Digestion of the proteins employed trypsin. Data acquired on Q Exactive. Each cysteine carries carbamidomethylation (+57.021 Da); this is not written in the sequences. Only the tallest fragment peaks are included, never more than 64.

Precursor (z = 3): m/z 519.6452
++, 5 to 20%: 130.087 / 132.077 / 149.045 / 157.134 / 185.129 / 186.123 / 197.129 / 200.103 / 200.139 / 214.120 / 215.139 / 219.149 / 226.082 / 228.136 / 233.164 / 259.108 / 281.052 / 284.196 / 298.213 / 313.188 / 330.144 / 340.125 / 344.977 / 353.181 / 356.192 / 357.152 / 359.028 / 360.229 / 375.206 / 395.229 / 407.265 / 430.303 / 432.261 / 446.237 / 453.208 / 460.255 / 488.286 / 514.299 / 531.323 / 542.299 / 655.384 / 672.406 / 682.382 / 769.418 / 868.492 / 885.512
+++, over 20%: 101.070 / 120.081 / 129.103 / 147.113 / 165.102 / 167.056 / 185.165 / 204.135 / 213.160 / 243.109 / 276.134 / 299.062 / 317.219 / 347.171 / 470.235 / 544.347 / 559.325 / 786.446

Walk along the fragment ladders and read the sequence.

The precursor ion at m/z 519.6452 carries charge 3+, so its neutral mass is 1555.914 Da.

y ladder, read from the C-terminal end, beginning with water plus a proton (19.018):
y1 147.113: +128.095 = K
y2 204.135: +57.022 = G
y3 317.219: +113.084 = L/I
y4 430.303: +113.084 = L/I
y5 544.347: +114.044 = N
y7 786.446: +242.099 = a gap (could be N + Q, in either order)
Subtract the last y ion from the whole peptide (MH+): 770.48 = a gap of unknown composition

b ladder as read from the N-terminus, with a proton (1.007) as the base:
b2 213.160: +212.153 = a gap (could be L/I + V, in either order)
b3 360.229: +147.069 = F
b4 488.286: +128.057 = Q
b5 559.325: +71.039 = A
b6 672.406: +113.081 = L/I
b8 885.512: +213.106 = a gap (could be G + R, or N + V, in either order)

From b 672.406, y 786.446 and the neutral mass: 99.08 = V
From b 885.512, y 786.446 and the neutral mass: 114.03 = N
From b 885.512, y 544.347 and the neutral mass: 128.07 = Q

Combined: <gap 212.153>FQALVNQNLLGK. These steps give only the mass of each gap. Mass does not tell L from I, so L stands for either.

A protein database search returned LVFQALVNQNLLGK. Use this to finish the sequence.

The gap of 212.153 is LV, calculated 212.152.
Calculated mass 1555.909 Da; observed 1555.914 Da.

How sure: 0.99
Assigned peaks: Q immonium at 101.070, F immonium at 120.081, y1-H2O at 129.103, y1-NH3 at 130.087, y1 at 147.113, int AL-CO at 157.134, int AL at 185.129, a2 at 185.165, y2-H2O at 186.123, int QA at 200.103, int NL-CO at 200.139, y2 at 204.135, b2 at 213.160, int VN at 214.120, int NL at 228.136, int NQ at 243.109, int FQ at 276.134, int ALV at 284.196, int QAL at 313.188, y3 at 317.219, int FQA at 347.171, int QNL at 356.192, int NQN at 357.152, b3 at 360.229, int VFQ at 375.206, y4 at 430.303, int VFQA at 446.237, int FQAL at 460.255, int NQNL at 470.235, b4 at 488.286, b5-NH3 at 542.299, y5 at 544.347, b5 at 559.325, b6-NH3 at 655.384, b6 at 672.406, y7-NH3 at 769.418, y7 at 786.446, b8-NH3 at 868.492, b8 at 885.512